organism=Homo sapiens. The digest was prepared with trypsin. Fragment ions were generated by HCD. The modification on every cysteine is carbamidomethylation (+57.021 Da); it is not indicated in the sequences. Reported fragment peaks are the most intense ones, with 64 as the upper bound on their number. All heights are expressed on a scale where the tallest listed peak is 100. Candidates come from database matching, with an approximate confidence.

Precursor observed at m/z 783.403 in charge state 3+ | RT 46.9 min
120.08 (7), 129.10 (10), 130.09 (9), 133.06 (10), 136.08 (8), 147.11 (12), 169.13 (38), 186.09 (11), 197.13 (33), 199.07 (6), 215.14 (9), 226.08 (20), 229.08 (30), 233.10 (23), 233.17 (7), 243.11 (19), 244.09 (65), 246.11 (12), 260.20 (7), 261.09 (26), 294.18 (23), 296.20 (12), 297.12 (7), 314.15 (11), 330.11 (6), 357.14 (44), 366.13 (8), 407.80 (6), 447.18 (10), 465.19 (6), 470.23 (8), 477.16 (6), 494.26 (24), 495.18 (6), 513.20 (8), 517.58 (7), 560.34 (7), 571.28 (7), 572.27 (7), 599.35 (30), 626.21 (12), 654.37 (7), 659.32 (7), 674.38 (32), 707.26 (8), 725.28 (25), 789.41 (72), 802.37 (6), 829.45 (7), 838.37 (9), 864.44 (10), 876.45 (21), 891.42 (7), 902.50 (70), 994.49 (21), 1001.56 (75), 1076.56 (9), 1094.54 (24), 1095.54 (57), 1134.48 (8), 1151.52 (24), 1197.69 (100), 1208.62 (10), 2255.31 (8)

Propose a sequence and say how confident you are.
  MESYDVIANQPVVIDNGSGVIK (prob. 99%)

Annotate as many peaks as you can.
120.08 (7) unknown, 129.10 (10) y1-H2O, 130.09 (9) y1-NH3, 133.06 (10) unknown, 136.08 (8) imm. Y, 147.11 (12) y1, 169.13 (38) int PV-CO, 186.09 (11) int AN, 197.13 (33) int PV, 199.07 (6) unknown, 215.14 (9) unknown, 226.08 (20) unknown, 229.08 (30) unknown, 233.10 (23) a2, 233.17 (7) unknown, 243.11 (19) int NQ, 244.09 (65) unknown, 246.11 (12) unknown, 260.20 (7) y2, 261.09 (26) b2, 294.18 (23) unknown, 296.20 (12) int PVV, 297.12 (7) unknown, 314.15 (11) int ANQ, 330.11 (6) b3-H2O, 357.14 (44) unknown, 366.13 (8) int SYD, 407.80 (6) unknown, 447.18 (10) unknown, 465.19 (6) unknown, 470.23 (8) unknown, 477.16 (6) unknown, 494.26 (24) unknown, 495.18 (6) int ESYD, 513.20 (8) unknown, 517.58 (7) unknown, 560.34 (7) y6, 571.28 (7) unknown, 572.27 (7) unknown, 599.35 (30) y12++, 626.21 (12) b5, 654.37 (7) y13-H2O++, 659.32 (7) unknown, 674.38 (32) y7, 707.26 (8) unknown, 725.28 (25) b6, 789.41 (72) y8, 802.37 (6) unknown, 829.45 (7) unknown, 838.37 (9) b7, 864.44 (10) unknown, 876.45 (21) unknown, 891.42 (7) unknown, 902.50 (70) y9, 994.49 (21) unknown, 1001.56 (75) y10, 1076.56 (9) unknown, 1094.54 (24) unknown, 1095.54 (57) unknown, 1134.48 (8) b10-NH3, 1151.52 (24) b10, 1197.69 (100) y12, 1208.62 (10) unknown, 2255.31 (8) unknown

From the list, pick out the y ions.
y1, y2, y6, y7, y8, y9, y10 and y12.

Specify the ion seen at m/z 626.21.
The signal at m/z 626.21 is annotated b5: the first 5 residues (MESYD), charge 1+.

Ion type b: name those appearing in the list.
b2, b5, b6, b7 and b10.

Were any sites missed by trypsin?
None present.